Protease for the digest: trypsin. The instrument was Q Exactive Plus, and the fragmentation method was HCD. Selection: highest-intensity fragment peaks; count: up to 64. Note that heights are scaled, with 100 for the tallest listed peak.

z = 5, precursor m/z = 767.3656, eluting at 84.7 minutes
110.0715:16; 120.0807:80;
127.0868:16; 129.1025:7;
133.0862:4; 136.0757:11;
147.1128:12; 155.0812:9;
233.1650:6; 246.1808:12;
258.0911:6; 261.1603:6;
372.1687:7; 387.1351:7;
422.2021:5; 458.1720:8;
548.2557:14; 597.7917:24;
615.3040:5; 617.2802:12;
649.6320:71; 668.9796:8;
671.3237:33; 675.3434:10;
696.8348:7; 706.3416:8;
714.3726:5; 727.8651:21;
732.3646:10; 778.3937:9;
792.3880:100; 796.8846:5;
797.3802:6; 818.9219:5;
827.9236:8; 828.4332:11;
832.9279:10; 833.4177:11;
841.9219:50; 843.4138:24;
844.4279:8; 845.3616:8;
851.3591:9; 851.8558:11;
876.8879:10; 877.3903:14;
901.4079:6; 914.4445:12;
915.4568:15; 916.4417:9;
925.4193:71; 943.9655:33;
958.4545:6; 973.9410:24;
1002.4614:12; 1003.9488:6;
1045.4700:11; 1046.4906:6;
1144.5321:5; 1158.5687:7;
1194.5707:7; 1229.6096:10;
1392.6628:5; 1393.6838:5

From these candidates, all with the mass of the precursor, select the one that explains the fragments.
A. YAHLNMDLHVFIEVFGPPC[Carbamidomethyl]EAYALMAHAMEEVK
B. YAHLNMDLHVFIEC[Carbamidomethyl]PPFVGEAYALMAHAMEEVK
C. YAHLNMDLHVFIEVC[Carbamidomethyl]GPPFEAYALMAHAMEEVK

A, which is YAHLNMDLHVFIEVFGPPC[Carbamidomethyl]EAYALMAHAMEEVK.

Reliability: 99%
Fragment matches: 110.0715 = imm H, 120.0807 = imm F, 127.0868 = int GP-28, 129.1025 = y1-18, 136.0757 = imm Y, 147.1128 = y1, 155.0812 = int GP, 233.1650 = int FI-28, 246.1808 = y2, 258.0911 = int PC[Carbamidomethyl], 261.1603 = int FI, 372.1687 = b3, 387.1351 = int PC[Carbamidomethyl]E, 422.2021 = y7^2, 458.1720 = int PC[Carbamidomethyl]EA, 548.2557 = b9^2, 597.7917 = b10^2, 615.3040 = y11^2, 617.2802 = y16^3, 649.6320 = y17^3, 671.3237 = b11^2, 696.8348 = y12^2, 706.3416 = y6, 727.8651 = b12^2, 732.3646 = y13^2, 792.3880 = b13^2, 796.8846 = y14^2, 797.3802 = y14^2 iso1, 833.4177 = b14-17^2, 841.9219 = b14^2, 843.4138 = y7, 845.3616 = b7, 876.8879 = y15^2, 877.3903 = y15^2 iso1, 914.4445 = y8, 915.4568 = b15^2, 925.4193 = y16^2, 943.9655 = b16^2, 958.4545 = b8, 973.9410 = y17^2, 1002.4614 = y18^2, 1045.4700 = y9, 1158.5687 = y10, 1194.5707 = b10, 1229.6096 = y11, 1392.6628 = y12